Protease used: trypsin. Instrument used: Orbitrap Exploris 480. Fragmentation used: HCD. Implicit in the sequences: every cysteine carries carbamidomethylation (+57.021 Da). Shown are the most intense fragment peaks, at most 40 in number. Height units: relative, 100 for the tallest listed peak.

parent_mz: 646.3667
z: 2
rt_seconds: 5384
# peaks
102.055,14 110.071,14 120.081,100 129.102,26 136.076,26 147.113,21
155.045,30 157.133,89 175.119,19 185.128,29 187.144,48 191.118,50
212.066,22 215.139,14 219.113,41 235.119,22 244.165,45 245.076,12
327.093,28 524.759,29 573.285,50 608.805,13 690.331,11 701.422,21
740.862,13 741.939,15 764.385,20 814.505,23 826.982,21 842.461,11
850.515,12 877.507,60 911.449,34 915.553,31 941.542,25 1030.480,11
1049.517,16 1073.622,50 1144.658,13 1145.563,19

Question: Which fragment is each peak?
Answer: 120.081: imm. F | 1073.622: y10+ | 191.118: a2+ | 219.113: b2+ | 915.553: y8+ | 129.102: y1-H2O+ | 814.505: y7+ | 701.422: y6+ | 147.113: y1+ | 102.055: imm. E | 1144.658: y11+

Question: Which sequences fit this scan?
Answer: FAGTTLEVNLVK, 99%